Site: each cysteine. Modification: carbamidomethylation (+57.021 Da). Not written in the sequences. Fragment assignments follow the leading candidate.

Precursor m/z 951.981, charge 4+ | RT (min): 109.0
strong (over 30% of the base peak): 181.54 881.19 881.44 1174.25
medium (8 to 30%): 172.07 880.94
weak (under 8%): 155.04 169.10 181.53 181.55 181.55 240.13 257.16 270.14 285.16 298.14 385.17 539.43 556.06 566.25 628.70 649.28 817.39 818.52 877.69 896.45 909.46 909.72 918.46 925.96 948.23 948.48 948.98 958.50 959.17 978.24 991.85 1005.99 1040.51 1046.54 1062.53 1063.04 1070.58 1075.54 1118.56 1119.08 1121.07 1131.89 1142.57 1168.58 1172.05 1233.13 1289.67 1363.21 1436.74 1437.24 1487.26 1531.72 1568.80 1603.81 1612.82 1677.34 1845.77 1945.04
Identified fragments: 155.04 = b2-NH3 | 172.07 = b2 | 257.16 = a3 | 285.16 = b3 | 298.14 = int(PAE) | 385.17 = int(PAES) | 649.28 = int(PAESYT) | 880.94 = y30 4+ | 881.19 = y30 4+ M+1 | 881.44 = y30 4+ M+2 | 948.48 = y16 2+ | 948.98 = y16 2+ M+1 | 991.85 = y25 3+ | 1005.99 = y17 2+ | 1040.51 = y8 | 1062.53 = y18 2+ | 1063.04 = y18 2+ M+1 | 1119.08 = y19 2+ | 1174.25 = y30 3+ | 1233.13 = y21 2+ | 1289.67 = y22 2+ | 1363.21 = y23 2+ | 1436.74 = y24 2+ | 1437.24 = y24 2+ M+1 | 1487.26 = y25 2+ | 1568.80 = y26 2+ | 1603.81 = y27-NH3 2+
Leading candidate: GNIPAESYTFFIDILLDTIRDEIAGCIEKAYEK
Confidence in the match: 0.90
Calculated monoisotopic mass: 3803.8968 Da
Intensity explained: 56%
Backbone bonds with an ion: 13 of 32
From protein: 26S proteasome non-ATPase regulatory subunit 8 (PSMD8, P48556)
Protein positions: 249-281
Observed mass: 3803.895 Da
Order taken from the database: G1-N2, P4-S7, D13-I14, T18-G25, C26-K33

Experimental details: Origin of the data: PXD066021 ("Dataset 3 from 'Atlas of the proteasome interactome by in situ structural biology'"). Derived from Homo sapiens. Proteasomes in HCT116 cells with a biotin-tagged RPN11 subunit were crosslinked in situ with SDA and UV light. Crosslinked proteasomes were pulled down and analysed by crosslinking mass spectrometry to map interactions. Crosslinked peptides were enriched by size-exclusion and strong cation exchange fractionation. Recorded for this sample: strain: HCT116; material: cells; genotype: RPN11 biotin-TEV tagged knock-in; treatment: in situ SDA UV crosslinking. The proteins had been digested by trypsin. Spectra were acquired on Orbitrap Eclipse.